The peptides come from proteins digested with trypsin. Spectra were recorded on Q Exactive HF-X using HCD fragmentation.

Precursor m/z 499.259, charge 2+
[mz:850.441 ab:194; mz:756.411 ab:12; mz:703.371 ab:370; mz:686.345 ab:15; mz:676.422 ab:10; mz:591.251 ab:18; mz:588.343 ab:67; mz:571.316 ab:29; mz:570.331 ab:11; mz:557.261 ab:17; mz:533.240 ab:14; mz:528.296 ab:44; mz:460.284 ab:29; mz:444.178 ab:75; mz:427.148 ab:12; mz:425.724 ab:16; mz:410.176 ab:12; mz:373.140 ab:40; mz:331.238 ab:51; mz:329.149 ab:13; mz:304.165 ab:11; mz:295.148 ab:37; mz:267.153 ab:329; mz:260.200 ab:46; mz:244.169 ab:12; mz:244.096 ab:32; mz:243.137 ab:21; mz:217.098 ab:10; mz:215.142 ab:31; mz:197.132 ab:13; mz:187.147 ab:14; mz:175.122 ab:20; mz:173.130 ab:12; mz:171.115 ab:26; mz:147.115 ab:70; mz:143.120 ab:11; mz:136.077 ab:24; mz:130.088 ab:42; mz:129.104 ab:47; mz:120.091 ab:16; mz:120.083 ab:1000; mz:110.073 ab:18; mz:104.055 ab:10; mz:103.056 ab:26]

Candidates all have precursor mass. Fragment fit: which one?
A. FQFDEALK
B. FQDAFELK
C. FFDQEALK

The answer is FFDQEALK, option C. Matching b and y ions: 6 for A, 4 for B and 10 for C.

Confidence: secure, 99%
Ion assignments:
y1	147.115
y2	260.200
y3	331.238
y4	460.284
y5	588.343
y6	703.371
y7	850.441
y7²⁺	425.724
b2	295.148
b3	410.176
y1-H2O	129.104
y1-NH3	130.088
y5-H2O	570.331
y5-NH3	571.316
y6-NH3	686.345
a2	267.153
internal DQ	244.096
internal QEA	329.149
internal DQE	373.140
internal DQEA	444.178
imm F	120.083